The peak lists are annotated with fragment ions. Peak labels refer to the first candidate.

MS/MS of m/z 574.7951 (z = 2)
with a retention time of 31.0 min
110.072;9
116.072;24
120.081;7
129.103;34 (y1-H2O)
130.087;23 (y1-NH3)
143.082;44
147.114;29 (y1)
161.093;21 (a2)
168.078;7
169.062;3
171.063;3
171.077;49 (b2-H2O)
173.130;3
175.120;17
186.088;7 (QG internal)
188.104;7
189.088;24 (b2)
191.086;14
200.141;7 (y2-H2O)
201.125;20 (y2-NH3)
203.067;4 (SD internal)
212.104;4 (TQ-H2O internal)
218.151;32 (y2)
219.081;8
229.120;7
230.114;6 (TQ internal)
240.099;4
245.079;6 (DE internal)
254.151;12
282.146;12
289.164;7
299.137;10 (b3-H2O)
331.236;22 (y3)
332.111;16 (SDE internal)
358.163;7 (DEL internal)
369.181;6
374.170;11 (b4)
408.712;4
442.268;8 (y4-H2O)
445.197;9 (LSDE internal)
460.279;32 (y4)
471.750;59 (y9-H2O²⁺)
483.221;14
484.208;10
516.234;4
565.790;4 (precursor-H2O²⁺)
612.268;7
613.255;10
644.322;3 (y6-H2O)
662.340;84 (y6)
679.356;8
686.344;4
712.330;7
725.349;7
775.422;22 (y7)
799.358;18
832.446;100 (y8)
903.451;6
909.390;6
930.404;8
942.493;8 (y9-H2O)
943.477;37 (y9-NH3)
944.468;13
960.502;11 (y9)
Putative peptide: STQGLSDELAK [0.99]
Modified residues: none
Calculated monoisotopic mass: 1147.5721 Da
Error: +3.1 ppm
Bond coverage: 8 of 10
Protein: Exocyst complex component 3 (EXOC3, O60645)
Location: 179-189
Neutral mass: 1147.576 Da
Order not shown by the fragments: S1-T2, S6-D7

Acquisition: The specimen is from Homo sapiens. For these spectra the fragmentation method was HCD.